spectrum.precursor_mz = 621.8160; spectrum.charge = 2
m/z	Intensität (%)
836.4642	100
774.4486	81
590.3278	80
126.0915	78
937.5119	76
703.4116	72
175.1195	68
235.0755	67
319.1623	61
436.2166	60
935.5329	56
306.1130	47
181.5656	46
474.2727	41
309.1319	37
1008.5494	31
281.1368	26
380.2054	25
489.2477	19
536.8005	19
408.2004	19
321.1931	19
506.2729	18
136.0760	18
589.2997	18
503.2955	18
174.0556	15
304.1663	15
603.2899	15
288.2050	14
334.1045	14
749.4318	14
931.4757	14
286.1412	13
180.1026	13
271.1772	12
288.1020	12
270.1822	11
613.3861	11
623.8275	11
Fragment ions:
126.09 → imm K(ac)-NH3
136.08 → imm Y
175.12 → y1
235.08 → b2
288.10 → b3-H2O
306.11 → b3
503.30 → y4
589.30 → b6-CH4SO
590.33 → y5
703.41 → y6
774.45 → y7
937.51 → y8
1008.55 → y9
Shortlist: {"M(+15.99)SAYAISASK(+42.01)R": 0.99}
Modifications: oxidation on M1 and acetylation on K10; Chemical formula: C52H87N15O18S; Monoisotopic mass: 1241.6074 Da; Mass error: +8.1 ppm; Matched intensity: 48%; Bonds covered: 7 of 10; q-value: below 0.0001; Protein match: Phosphoribosylaminoimidazole carboxylase (ADE2, P21264); Organism: Saccharomyces cerevisiae; Neutral mass: 1241.617 Da; Order not fixed by the main ion series: M1-S2, A8-K10

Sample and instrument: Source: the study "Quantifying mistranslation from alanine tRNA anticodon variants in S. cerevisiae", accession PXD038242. The sample analysed here came from Saccharomyces cerevisiae. Conditions of this sample: material: cells; medium: medium lacking leucine and uracil. Peptides were generated by digestion with trypsin. The mass spectrometer used was Orbitrap Eclipse, with HCD as the fragmentation method.